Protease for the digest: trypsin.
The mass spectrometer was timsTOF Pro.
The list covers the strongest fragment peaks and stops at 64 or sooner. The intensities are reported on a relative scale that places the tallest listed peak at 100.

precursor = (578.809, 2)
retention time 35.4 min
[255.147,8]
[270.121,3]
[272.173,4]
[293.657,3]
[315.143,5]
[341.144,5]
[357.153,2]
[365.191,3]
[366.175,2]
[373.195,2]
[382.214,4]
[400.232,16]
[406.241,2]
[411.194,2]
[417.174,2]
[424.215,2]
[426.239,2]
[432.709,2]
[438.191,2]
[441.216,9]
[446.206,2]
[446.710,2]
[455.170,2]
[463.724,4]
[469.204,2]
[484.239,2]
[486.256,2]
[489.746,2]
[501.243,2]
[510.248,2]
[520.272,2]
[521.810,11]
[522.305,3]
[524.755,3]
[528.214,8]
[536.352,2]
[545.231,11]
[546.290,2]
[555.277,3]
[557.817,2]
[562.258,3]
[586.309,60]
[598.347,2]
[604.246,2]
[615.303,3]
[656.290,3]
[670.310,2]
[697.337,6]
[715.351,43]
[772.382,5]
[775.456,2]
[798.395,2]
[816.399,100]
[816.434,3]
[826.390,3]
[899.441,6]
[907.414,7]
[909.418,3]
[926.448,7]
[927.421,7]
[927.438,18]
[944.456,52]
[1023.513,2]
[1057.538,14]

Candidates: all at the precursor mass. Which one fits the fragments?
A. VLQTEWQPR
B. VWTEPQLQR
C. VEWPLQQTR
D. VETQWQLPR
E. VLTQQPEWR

VLQTEWQPR (A).

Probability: 0.99
Assigned peaks:
- y2-NH3, 255.147
- y2, 272.173
- y4(2+), 293.657
- int WQ, 315.143
- y3, 400.232
- int TEW, 417.174
- y7-H2O(2+), 463.724
- y8-H2O(2+), 520.272
- int QTEW, 545.231
- y4, 586.309
- y5-H2O, 697.337
- y5, 715.351
- y6-H2O, 798.395
- y6, 816.399
- y7-H2O, 926.448
- y7-NH3, 927.438
- y7, 944.456
- y8, 1057.538